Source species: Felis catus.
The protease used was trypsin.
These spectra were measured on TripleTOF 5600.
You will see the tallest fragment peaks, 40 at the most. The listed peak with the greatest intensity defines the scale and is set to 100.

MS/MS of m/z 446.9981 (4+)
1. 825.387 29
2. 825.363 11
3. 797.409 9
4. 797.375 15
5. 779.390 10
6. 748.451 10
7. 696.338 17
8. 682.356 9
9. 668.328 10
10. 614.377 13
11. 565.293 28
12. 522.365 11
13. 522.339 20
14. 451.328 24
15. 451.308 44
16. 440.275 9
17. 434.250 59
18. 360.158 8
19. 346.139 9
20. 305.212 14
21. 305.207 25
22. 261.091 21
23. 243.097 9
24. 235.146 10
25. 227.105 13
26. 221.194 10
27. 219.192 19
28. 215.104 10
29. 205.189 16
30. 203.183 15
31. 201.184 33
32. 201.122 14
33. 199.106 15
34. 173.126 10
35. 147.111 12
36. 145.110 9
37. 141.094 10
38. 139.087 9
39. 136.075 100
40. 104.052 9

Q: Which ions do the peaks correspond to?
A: immonium M at 104.05, whole tag at 305.21, int MEV at 360.16, b1 at 434.25, y2 at 522.37, b2 at 565.29, b3 at 696.34, y4 at 748.45, b4 at 825.39

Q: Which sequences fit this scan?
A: [iTRAQ8plex]-EMMEVLPEAK[iTRAQ8plex]
Chance of being right: 99%

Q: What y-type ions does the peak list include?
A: y2 and y4.